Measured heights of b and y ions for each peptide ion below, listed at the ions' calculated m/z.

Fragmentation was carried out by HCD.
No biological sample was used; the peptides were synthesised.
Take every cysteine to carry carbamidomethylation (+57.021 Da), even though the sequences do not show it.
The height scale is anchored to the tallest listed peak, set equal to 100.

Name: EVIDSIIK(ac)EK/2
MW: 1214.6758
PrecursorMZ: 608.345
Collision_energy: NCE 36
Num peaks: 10
147.113 9 y1
229.118 90 b2
276.155 17 y2
342.202 3 b3
446.261 100 y3
559.345 77 y4
672.429 20 y5
759.461 64 y6
874.488 89 y7
987.572 51 y8

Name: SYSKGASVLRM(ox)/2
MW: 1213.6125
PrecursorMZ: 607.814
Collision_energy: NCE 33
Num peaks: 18
166.053 4 y1
251.103 39 b2
322.154 6 y2
338.135 13 b3
435.238 9 y3
439.250 25 y8^2+
482.766 30 y9^2+
523.251 9 b5
525.291 7 b10^2+
534.307 13 y4
564.298 7 y10^2+
594.288 7 b6
621.339 25 y5
692.376 14 y6
749.397 100 y7
780.389 3 b8
877.492 9 y8
964.524 21 y9

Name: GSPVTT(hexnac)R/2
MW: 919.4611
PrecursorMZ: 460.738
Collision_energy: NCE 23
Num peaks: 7
145.061 5 b2
341.182 1 b4
388.711 100 y5^2+
479.246 2 y2
580.294 17 y3
679.362 5 y4
776.415 11 y5

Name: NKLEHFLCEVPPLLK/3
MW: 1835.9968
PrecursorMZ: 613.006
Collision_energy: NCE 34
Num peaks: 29
147.113 31 y1
243.145 5 b2
260.197 16 y2
284.197 9 y5^2+
311.669 7 b5^2+
356.229 3 b3
385.203 6 b6^2+
441.745 3 b7^2+
470.334 16 y4
478.268 3 y8^2+
521.761 6 b8^2+
567.386 100 y5
586.282 11 b9^2+
622.331 22 b5
635.816 18 b10^2+
666.455 11 y6
676.873 7 y11^2+
684.342 4 b11^2+
732.869 2 b12^2+
741.395 5 y12^2+
789.411 2 b13^2+
795.497 9 y7
797.937 6 y13^2+
882.483 6 b7
955.528 17 y8
1068.612 10 y9
1171.556 6 b9
1215.681 3 y10
1270.625 9 b10

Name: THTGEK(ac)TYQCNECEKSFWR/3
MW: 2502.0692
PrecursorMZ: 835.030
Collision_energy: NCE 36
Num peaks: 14
175.119 26 y1
239.114 100 b2
340.162 11 b3
361.198 9 y2
508.267 12 y3
595.299 47 y4
696.331 9 b6
723.394 24 y5
852.436 10 y6
1012.467 30 y7
1141.510 18 y8
1255.552 10 y9
1415.583 27 y10
1543.642 7 y11

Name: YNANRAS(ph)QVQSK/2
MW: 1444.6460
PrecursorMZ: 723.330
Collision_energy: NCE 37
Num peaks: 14
147.113 30 y1
234.145 100 y2
278.114 29 b2
349.151 5 b3
362.203 27 y3
461.272 10 y4
549.259 7 y9^2+
589.330 4 y5
619.295 23 b5
690.332 12 b6
985.389 5 b8
1084.457 11 b9
1097.510 5 y9
1212.516 8 b10

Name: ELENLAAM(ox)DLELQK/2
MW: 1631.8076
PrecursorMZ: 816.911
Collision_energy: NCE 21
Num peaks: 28
147.113 18 y1
243.134 10 b2
275.171 16 y2
372.177 9 b3
388.255 25 y3
486.219 12 b4
517.298 19 y4
574.305 2 y10^2+
599.304 38 b5
630.382 5 y5
631.326 8 y11^2+
670.341 18 b6
695.848 17 y12^2+
741.378 5 b7
745.409 16 y6
752.390 2 y13^2+
888.413 4 b8
892.444 27 y7
963.482 72 y8
1003.440 3 b9
1034.519 100 y9
1116.524 6 b10
1147.603 14 y10
1245.567 10 b11
1261.646 16 y11
1358.651 5 b12
1390.688 6 y12
1486.709 5 b13

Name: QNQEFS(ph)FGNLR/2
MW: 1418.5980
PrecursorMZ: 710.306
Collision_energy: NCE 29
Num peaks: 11
175.119 33 y1
243.109 66 b2
288.203 20 y2
371.167 14 b3
402.246 15 y3
459.267 100 y4
500.210 13 b4
606.336 68 y5
773.334 71 y6
920.403 25 y7
1049.445 23 y8

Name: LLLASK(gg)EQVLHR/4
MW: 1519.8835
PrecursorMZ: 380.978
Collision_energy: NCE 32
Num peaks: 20
156.593 4 y2^2+
175.119 58 y1
213.135 6 y3^2+
227.175 48 b2
262.669 3 y4^2+
312.178 79 y2
340.259 4 b3
391.219 3 y6^2+
411.297 1 b4
425.262 100 y3
499.287 8 b8^2+
512.288 16 y7^2+
524.330 53 y4
555.804 29 y8^2+
591.323 29 y9^2+
647.865 4 y10^2+
652.389 50 y5
781.432 77 y6
1023.569 3 y7
1110.601 3 y8

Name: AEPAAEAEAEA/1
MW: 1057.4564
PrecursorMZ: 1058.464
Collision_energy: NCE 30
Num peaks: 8
201.087 28 b2
298.140 100 b3
369.177 83 b4
440.214 67 b5
569.257 90 b6
640.294 62 b7
769.336 33 b8
969.416 21 b10

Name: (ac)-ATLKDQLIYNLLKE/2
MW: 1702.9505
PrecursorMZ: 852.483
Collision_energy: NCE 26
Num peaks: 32
148.060 1 y1
215.103 23 b2
276.155 100 y2
328.187 27 b3
389.239 37 y3
456.282 5 b4
463.271 7 b8^2+
502.324 17 y4
544.803 14 b9^2+
571.309 28 b5
601.824 24 b10^2+
616.366 31 y5
658.366 61 b11^2+
688.893 22 y11^2+
699.367 15 b6
714.909 13 b12^2+
745.435 17 y12^2+
778.956 4 b13^2+
779.430 54 y6
795.959 20 y13^2+
812.451 27 b7
892.514 27 y7
925.535 40 b8
1005.598 12 y8
1088.599 13 b9
1133.656 12 y9
1202.642 15 b10
1248.683 40 y10
1315.726 20 b11
1376.778 15 y11
1428.810 28 b12
1489.862 2 y12

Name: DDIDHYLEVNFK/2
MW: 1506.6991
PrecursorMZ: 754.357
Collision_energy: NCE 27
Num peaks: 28
147.113 42 y1
231.061 18 b2
294.181 61 y2
344.145 9 b3
408.224 49 y3
459.172 9 b4
501.214 5 b8^2+
507.293 42 y4
525.274 100 y8^2+
550.748 4 b9^2+
582.788 60 y9^2+
596.231 52 b5
607.770 6 b10^2+
636.335 30 y5
639.330 91 y10^2+
681.304 6 b11^2+
696.843 44 y11^2+
749.419 53 y6
759.294 47 b6
872.378 25 b7
912.483 58 y7
1001.421 44 b8
1049.542 22 y8
1100.490 31 b9
1164.568 22 y9
1214.532 34 b10
1277.652 2 y10
1361.601 14 b11